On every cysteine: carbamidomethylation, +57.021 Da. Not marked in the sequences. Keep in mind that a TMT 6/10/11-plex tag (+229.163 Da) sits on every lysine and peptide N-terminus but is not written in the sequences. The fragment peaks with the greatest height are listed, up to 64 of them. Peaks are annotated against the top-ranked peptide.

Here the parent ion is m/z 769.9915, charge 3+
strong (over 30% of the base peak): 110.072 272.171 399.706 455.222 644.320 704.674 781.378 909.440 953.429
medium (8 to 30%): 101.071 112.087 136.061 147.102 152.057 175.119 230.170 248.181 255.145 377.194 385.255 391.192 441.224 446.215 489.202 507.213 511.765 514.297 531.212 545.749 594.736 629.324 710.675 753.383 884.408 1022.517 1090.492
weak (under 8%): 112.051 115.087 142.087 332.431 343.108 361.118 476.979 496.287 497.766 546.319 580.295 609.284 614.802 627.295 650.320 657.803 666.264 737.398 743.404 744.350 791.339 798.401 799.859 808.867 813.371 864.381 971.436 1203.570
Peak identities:
175.119 → y1
272.171 → y2
385.255 → y3
514.297 → y4
629.324 → y5
744.350 → y6
644.320 → b5
781.378 → b6
391.192 → b6^2
909.440 → b7
455.222 → b7^2
1022.517 → b8
511.765 → b8^2
580.295 → b9^2
255.145 → y2-NH3
496.287 → y4-H2O
813.371 → y7-H3PO4
884.408 → y8-H3PO4
594.736 → y10-H3PO4^2
627.295 → b5-NH3
446.215 → b7-H2O^2
614.802 → b10-H3PO4^2
650.320 → b11-H3PO4^2
791.339 → b13-H3PO4^2
753.383 → a6
101.071 → Q immonium
110.072 → H immonium
112.087 → R-NH3 immonium
230.170 → intact tag
Suggested sequence: QGGGDHQIHS[Phospho]AS[Phospho]DDEIPR
Confidence: 0.99
Other contenders: n/a
PTMs: phosphorylation on S10 and phosphorylation on S12
Chemical formula: C85[13C]4H141N28[15N]O39P2
Precursor neutral mass: 2306.953 Da

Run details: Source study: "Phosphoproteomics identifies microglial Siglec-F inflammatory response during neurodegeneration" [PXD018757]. Species sampled: Mus musculus. Conditions of this sample: method: TMT labelled, phosphopeptide enrichment, LC-MS/MS. The digestion used trypsin. The experiment used HCD for fragmentation.